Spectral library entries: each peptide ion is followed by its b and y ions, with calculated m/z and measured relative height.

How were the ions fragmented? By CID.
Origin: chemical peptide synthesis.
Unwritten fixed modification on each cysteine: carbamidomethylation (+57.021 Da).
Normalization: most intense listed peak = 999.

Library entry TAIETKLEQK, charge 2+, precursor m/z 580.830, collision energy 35
(173.092,50) (b2+) / (275.171,110) (y2+) / (286.176,70) (b3+) / (373.724,50) (y6++) / (404.214,30) (y3+) / (415.219,60) (b4+) / (438.245,40) (y7++) / (443.748,10) (b8++) / (494.787,999) (y8++) / (516.266,40) (b5+) /
(517.298,200) (y4+) / (530.306,160) (y9++) / (644.361,30) (b6+) / (645.393,120) (y5+) / (746.441,360) (y6+) / (757.445,70) (b7+) / (875.483,410) (y7+) / (886.488,260) (b8+) / (988.567,160) (y8+) / (1014.547,70) (b9+)

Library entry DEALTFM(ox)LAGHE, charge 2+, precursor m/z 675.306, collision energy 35
(245.077,250) (b2+) / (285.119,100) (y2+) / (316.114,440) (b3+) / (342.141,739) (y3+) / (413.178,240) (y4+) / (429.198,280) (b4+) / (461.210,20) (y8++) / (517.752,50) (y9++) / (526.262,220) (y5+) / (530.246,190) (b5+) /
(553.271,220) (y10++) / (601.779,559) (b11++) / (617.792,40) (y11++) / (820.366,519) (y7+) / (824.349,110) (b7+) / (921.413,999) (y8+) / (937.434,190) (b8+) / (1008.471,939) (b9+) / (1034.498,280) (y9+) / (1065.492,90) (b10+) /
(1105.535,180) (y10+) / (1202.551,70) (b11+)

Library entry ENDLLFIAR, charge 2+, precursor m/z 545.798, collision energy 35
(175.119,60) (y1+) / (244.093,20) (b2+) / (246.156,320) (y2+) / (359.240,450) (y3+) / (424.255,10) (y7++) / (472.204,70) (b4+) / (506.309,999) (y4+) / (585.288,100) (b5+) / (619.393,430) (y5+) / (732.477,70) (y6+) /
(845.440,40) (b7+) / (847.504,100) (y7+) / (916.477,10) (b8+)

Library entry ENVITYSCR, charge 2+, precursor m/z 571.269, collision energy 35
(244.093,60) (b2+) / (335.150,70) (y2+) / (343.161,170) (b3+) / (343.650,20) (y5++) / (400.192,20) (y6++) / (422.182,360) (y3+) / (449.726,20) (y7++) / (456.245,130) (b4+) / (506.748,10) (y8++) / (557.293,70) (b5+) /
(585.245,420) (y4+) / (686.293,999) (y5+) / (720.356,30) (b6+) / (799.377,440) (y6+) / (807.388,10) (b7+) / (898.445,80) (y7+)

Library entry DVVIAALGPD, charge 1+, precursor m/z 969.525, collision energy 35
(472.240,30) (y5+) / (498.292,30) (b5+) / (543.277,30) (y6+) / (569.329,290) (b6+) / (656.361,20) (y7+) / (682.413,440) (b7+) / (739.435,999) (b8+) / (755.430,10) (y8+) / (836.488,50) (b9+) / (854.498,10) (y9+)

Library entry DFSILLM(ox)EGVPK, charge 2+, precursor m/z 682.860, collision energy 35
(244.166,470) (y2+) / (263.103,20) (b2+) / (343.234,140) (y3+) / (350.135,30) (b3+) / (395.212,20) (y7++) / (400.255,40) (y4+) / (463.219,40) (b4+) / (508.296,20) (y9++) / (529.298,90) (y5+) / (551.812,50) (y10++) /
(576.303,100) (b5+) / (676.333,60) (y6+) / (789.417,210) (y7+) / (836.422,40) (b7+) / (902.502,260) (y8+) / (965.465,30) (b8+) / (1015.586,30) (y9+) / (1022.486,220) (b9+) / (1102.618,50) (y10+) / (1121.555,999) (b10+) /
(1218.608,20) (b11+)

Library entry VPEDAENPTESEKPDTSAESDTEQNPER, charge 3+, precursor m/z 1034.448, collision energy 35
(401.214,101) (y3+) / (441.198,43) (b4+) / (512.235,58) (b5+) / (515.257,87) (y4+) / (638.276,29) (y11++) / (641.278,116) (b6+) / (643.316,101) (y5+) / (713.820,14) (b13++) / (755.321,246) (b7+) / (772.358,87) (y6+) /
(819.860,261) (b15++) / (838.356,376) (y15++) / (852.373,29) (b8+) / (870.384,43) (b16++) / (873.406,362) (y7+) / (902.403,290) (y16++) / (949.419,87) (b18++) / (953.421,43) (b9+) / (966.924,43) (y17++) / (988.433,145) (y8+) /
(1010.440,420) (y18++) / (1013.940,72) (b19++) / (1057.456,43) (b20++) / (1075.465,405) (y9+) / (1082.464,116) (b10+) / (1114.969,203) (b21++) / (1125.486,87) (y20++) / (1165.493,174) (b22++) / (1169.496,14) (b11+) / (1174.012,999) (y21++) /
(1204.508,217) (y10+) / (1230.014,29) (b23++) / (1231.033,594) (y22++) / (1275.545,130) (y11+) / (1294.044,43) (b24++) / (1295.555,246) (y23++) / (1298.538,130) (b12+) / (1331.073,290) (y24++) / (1351.065,101) (b25++) / (1362.577,101) (y12+) /
(1388.587,290) (y25++) / (1426.633,101) (b13+) / (1453.108,290) (y26++) / (1463.625,217) (y13+) / (1464.113,203) (b27++) / (1501.635,72) (y27++) / (1578.651,14) (y14+) / (1675.704,290) (y15+)

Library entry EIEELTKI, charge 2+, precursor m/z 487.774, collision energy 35
(243.134,151) (b2+) / (260.197,999) (y2+) / (361.245,878) (y3+) / (366.711,151) (y6++) / (372.177,91) (b3+) / (422.227,227) (b7++) / (423.253,121) (y7++) / (474.329,636) (y4+) / (501.219,15) (b4+) / (603.371,394) (y5+) /
(614.303,61) (b5+) / (715.351,212) (b6+) / (732.414,379) (y6+) / (843.446,500) (b7+)

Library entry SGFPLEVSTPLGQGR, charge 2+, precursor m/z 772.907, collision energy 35
(417.220,30) (y4+) / (502.266,30) (b5+) / (627.357,999) (y6+) / (631.309,110) (b6+) / (700.880,80) (y13++) / (728.405,160) (y7+) / (729.391,40) (y14++) / (730.377,200) (b7+) / (815.437,350) (y8+) / (817.409,80) (b8+) /
(914.505,200) (y9+) / (918.457,90) (b9+) / (1043.548,100) (y10+) / (1128.594,20) (b11+) / (1156.632,20) (y11+) / (1253.685,40) (y12+) / (1313.674,30) (b13+)

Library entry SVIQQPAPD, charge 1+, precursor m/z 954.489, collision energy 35
(300.192,30) (b3+) / (399.187,330) (y4+) / (428.250,110) (b4+) / (527.246,160) (y5+) / (556.309,669) (b5+) / (653.362,50) (b6+) / (655.305,170) (y6+) / (724.399,999) (b7+) / (768.389,120) (y7+) / (821.452,50) (b8+)